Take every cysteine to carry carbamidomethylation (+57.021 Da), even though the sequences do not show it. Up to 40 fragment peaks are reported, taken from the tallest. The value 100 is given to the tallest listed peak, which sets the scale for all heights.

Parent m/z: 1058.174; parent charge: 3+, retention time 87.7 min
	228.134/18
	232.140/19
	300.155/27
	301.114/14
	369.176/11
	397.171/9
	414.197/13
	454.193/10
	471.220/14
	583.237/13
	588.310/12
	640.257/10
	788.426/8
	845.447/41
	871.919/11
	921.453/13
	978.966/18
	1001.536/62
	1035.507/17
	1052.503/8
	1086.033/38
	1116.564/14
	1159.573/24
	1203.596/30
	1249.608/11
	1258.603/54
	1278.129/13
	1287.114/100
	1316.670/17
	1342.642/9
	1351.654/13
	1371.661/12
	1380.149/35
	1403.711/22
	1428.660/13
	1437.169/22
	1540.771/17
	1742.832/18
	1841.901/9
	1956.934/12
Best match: DALNGEGPTFTIDVSDHSLSDGVGSLNLEGR
Est. probability: 0.99
Mods: none
Molecular formula: C133H210N38O52
Bond coverage: 19 of 30
Protein: Adhesin domain-containing protein (Esi_0024_0144, D8LJ91)
Residues: 47-77
Protein's organism: Ectocarpus siliculosus
Order not fixed by the main ion series: D1-L3, E6-T9, S15-D16, G22-V23, S25-L26, N27-E29, G30-R31
Peak labels:
* 228.134 = LN internal
* 232.140 = y2
* 300.155 = b3
* 301.114 = NGE internal
* 397.171 = b4-NH3
* 414.197 = b4
* 454.193 = b5-NH3
* 471.220 = b5
* 583.237 = b6-NH3
* 588.310 = y5
* 640.257 = b7-NH3
* 788.426 = y7
* 845.447 = y8
* 871.919 = y17(2+)
* 921.453 = y18(2+)
* 978.966 = y19(2+)
* 1001.536 = y10
* 1035.507 = y20(2+)
* 1052.503 = precursor-NH3(3+)
* 1086.033 = y21(2+)
* 1116.564 = y11
* 1159.573 = y22(2+)
* 1203.596 = y12
* 1249.608 = y24-H2O(2+)
* 1278.129 = y25-H2O(2+)
* 1316.670 = y13
* 1342.642 = y26-H2O(2+)
* 1351.654 = y26(2+)
* 1380.149 = y27(2+)
* 1403.711 = y14
* 1428.660 = y28-NH3(2+)
* 1437.169 = y28(2+)
* 1540.771 = y15
* 1742.832 = y17
* 1841.901 = y18
* 1956.934 = y19

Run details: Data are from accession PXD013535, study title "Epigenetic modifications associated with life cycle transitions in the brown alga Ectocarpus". Species sampled: Ectocarpus siliculosus. Sample details: strain: Ec32; material: histones from isolated nuclei; extract: acid-extracted histones, SDS-PAGE gel band, protease digest. enzyme=trypsin. Peptides were fragmented with HCD and the spectra were recorded on Q Exactive HF-X.